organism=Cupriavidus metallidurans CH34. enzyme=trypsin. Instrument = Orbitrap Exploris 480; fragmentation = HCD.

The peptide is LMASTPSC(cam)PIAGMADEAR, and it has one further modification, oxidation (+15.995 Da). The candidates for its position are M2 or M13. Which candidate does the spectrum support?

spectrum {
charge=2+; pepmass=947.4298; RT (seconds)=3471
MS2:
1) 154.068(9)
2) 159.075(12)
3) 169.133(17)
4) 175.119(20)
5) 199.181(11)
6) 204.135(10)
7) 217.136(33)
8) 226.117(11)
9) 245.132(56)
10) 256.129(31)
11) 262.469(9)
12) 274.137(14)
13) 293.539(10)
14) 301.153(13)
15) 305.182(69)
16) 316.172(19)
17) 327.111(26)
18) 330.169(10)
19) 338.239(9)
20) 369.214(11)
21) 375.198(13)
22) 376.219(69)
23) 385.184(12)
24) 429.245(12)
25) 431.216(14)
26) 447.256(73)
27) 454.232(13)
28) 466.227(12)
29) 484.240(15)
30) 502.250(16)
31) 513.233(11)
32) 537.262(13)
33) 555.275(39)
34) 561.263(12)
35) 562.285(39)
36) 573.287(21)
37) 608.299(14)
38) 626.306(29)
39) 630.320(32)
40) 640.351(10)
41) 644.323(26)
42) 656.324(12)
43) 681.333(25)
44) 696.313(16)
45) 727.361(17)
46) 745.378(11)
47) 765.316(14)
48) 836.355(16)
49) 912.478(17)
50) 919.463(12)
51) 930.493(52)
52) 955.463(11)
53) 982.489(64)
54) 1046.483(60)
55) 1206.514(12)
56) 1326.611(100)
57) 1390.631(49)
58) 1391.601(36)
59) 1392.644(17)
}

There is a fit between b2 at 245.132, y10 at 1046.483 and y13 at 1390.631 and M13, and none between b2 at 245.132, y10 at 1046.483 and y13 at 1390.631 and M2. Modification site M13, peptide LMASTPSC(cam)PIAGM(ox)ADEAR.

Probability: 99%
Annotation:
- 1326.61: y13-CH4SO
- 982.49: y10-CH4SO
- 1046.48: y10
- 245.13: b2
- 1390.63: y13
- 217.14: a2
- 175.12: y1
- 316.17: b3
- 836.36: y8
- 765.32: y7
- 375.20: y3
- 1206.51: y11
- 466.23: y9-H2O++
- 385.18: b4-H2O
- 561.26: y5